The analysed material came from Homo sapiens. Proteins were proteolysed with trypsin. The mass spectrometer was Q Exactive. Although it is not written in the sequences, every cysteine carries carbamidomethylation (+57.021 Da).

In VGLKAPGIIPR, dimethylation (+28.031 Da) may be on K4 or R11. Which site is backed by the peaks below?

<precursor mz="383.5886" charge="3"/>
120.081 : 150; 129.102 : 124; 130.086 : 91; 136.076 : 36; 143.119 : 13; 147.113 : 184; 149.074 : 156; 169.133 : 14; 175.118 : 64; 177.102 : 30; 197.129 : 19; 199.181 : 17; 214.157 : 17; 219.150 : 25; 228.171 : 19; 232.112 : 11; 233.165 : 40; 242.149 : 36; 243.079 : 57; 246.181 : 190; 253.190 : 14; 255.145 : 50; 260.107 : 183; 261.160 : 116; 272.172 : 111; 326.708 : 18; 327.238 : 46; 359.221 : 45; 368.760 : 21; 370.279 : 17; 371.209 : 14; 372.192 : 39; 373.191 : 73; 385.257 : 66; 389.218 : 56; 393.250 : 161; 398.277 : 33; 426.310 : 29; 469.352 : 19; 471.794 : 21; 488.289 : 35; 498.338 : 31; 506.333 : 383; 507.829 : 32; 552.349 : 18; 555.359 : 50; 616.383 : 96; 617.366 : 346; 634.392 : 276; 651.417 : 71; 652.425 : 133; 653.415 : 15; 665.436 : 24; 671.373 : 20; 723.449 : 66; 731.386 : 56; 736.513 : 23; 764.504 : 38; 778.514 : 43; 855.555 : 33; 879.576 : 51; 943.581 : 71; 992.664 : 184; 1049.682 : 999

K4 is the site: VGLK(me2)APGIIPR. Ion evidence (y2 at 272.172, b7 at 651.417 and y6 at 652.425) fits K4, not R11.

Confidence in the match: 90%
Ion assignments: 129.102 a2 | 175.118 y1 | 228.171 int(K(me2)A) | 255.145 y2-17 | 272.172 y2 | 326.708 y6^2 | 327.238 int(GLK(me2)) | 385.257 y3 | 398.277 int(GLK(me2)A) | 426.310 b4 | 498.338 y4 | 555.359 y5 | 634.392 b7-17 | 651.417 b7 | 652.425 y6 | 723.449 y7 | 764.504 b8 | 879.576 y8 | 992.664 y9 | 1049.682 y10